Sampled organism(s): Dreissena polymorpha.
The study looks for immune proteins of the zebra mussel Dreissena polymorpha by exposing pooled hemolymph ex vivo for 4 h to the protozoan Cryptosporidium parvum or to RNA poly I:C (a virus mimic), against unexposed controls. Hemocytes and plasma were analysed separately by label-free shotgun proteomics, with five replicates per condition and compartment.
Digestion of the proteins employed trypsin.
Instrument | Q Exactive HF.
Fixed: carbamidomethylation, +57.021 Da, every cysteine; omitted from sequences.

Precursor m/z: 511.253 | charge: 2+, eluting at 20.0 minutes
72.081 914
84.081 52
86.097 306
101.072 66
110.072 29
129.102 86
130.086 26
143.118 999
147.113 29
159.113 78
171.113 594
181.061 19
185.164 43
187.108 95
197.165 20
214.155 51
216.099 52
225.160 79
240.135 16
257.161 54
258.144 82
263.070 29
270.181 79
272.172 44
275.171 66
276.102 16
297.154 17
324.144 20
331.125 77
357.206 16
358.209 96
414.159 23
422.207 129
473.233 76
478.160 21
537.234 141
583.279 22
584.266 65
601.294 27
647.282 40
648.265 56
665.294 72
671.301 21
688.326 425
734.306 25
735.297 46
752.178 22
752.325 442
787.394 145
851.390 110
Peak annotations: y1 = 147.113; y2 = 275.171; y3 = 422.207; y4 = 537.234; y5 = 665.294; y6 = 752.325; y7 = 851.390; b2 = 171.113; b3 = 270.181; y1-H2O = 129.102; y1-NH3 = 130.086; y2-H2O = 257.161; y2-NH3 = 258.144; y3-CH4SO = 358.209; y4-CH4SO = 473.233; y5-CH4SO = 601.294; y5-H2O = 647.282; y5-NH3 = 648.265; y5-H2O++ = 324.144; y6-CH4SO = 688.326; y6-NH3 = 735.297; y7-CH4SO = 787.394; a2 = 143.118; internal VS-CO = 159.113; internal VS = 187.108; internal SQ = 216.099; internal DM[+15.9949] = 263.070; internal M[+15.9949]Q = 276.102; internal SQD = 331.125; internal SQDM[+15.9949] = 478.160; V immonium = 72.081; K-NH3 immonium = 84.081; L/I immonium = 86.097; Q immonium = 101.072
Possible identities: {"GLVSQDM[+15.9949]QK": "near certain"}
Modifications: oxidation on M7; Chemical formula: C41H72N12O16S; Calculated monoisotopic mass: 1020.4910 Da; Intensity explained: 92%; Bond coverage: 7 of 8; Source protein: Uncharacterized protein (DPMN_026951, A0A9D4LUD5); Organism: Dreissena polymorpha; Order not shown by the fragments: G1-L2